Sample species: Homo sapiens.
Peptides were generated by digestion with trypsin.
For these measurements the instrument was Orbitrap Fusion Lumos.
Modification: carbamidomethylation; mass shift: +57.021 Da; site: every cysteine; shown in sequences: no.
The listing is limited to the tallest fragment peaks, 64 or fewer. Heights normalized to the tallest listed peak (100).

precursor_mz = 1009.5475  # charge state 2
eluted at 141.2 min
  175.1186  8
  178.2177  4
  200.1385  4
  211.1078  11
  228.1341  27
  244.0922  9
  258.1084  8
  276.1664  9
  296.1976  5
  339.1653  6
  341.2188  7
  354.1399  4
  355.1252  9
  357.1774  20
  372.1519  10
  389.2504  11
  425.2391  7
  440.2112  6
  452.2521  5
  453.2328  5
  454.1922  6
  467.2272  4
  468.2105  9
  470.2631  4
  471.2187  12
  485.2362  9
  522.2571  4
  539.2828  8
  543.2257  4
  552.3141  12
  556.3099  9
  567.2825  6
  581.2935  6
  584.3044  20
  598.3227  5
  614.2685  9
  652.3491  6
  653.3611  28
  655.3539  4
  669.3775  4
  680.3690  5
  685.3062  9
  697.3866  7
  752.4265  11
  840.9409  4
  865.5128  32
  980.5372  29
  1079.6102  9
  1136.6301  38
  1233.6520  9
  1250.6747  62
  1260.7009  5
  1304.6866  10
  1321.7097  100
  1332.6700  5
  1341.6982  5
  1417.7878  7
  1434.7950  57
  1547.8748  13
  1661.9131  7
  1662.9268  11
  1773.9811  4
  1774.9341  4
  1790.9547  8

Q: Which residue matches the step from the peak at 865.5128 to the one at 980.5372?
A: Spacing 115.0244 -> aspartate (D), residue mass 115.0269.

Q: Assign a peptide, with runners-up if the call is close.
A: VQENLLANGVDLVTYITR (0.99)

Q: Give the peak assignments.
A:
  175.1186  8 y1
  178.2177  4 n/a
  200.1385  4 a2
  211.1078  11 b2-NH3
  228.1341  27 b2
  244.0922  9 int. EN
  258.1084  8 int. QE
  276.1664  9 y2
  296.1976  5 n/a
  339.1653  6 b3-H2O
  341.2188  7 int. NLL
  354.1399  4 int. QEN-H2O
  355.1252  9 n/a
  357.1774  20 b3
  372.1519  10 int. QEN
  389.2504  11 y3
  425.2391  7 n/a
  440.2112  6 n/a
  452.2521  5 n/a
  453.2328  5 n/a
  454.1922  6 b4-NH3
  467.2272  4 n/a
  468.2105  9 n/a
  470.2631  4 int. ENLL
  471.2187  12 b4
  485.2362  9 int. QENL
  522.2571  4 n/a
  539.2828  8 n/a
  543.2257  4 n/a
  552.3141  12 y4
  556.3099  9 a5
  567.2825  6 b5-NH3
  581.2935  6 n/a
  584.3044  20 b5
  598.3227  5 n/a
  614.2685  9 n/a
  652.3491  6 y12-H2O(2+)
  653.3611  28 y5
  655.3539  4 n/a
  669.3775  4 n/a
  680.3690  5 n/a
  685.3062  9 n/a
  697.3866  7 b6
  752.4265  11 y6
  840.9409  4 n/a
  865.5128  32 y7
  980.5372  29 y8
  1079.6102  9 y9
  1136.6301  38 y10
  1233.6520  9 y11-NH3
  1250.6747  62 y11
  1260.7009  5 n/a
  1304.6866  10 y12-NH3
  1321.7097  100 y12
  1332.6700  5 n/a
  1341.6982  5 n/a
  1417.7878  7 n/a
  1434.7950  57 y13
  1547.8748  13 y14
  1661.9131  7 y15
  1662.9268  11 y15 M+1
  1773.9811  4 n/a
  1774.9341  4 n/a
  1790.9547  8 y16

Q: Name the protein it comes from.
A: V-type proton ATPase subunit C 1 (ATP6V1C1, P21283), residues 87 to 104.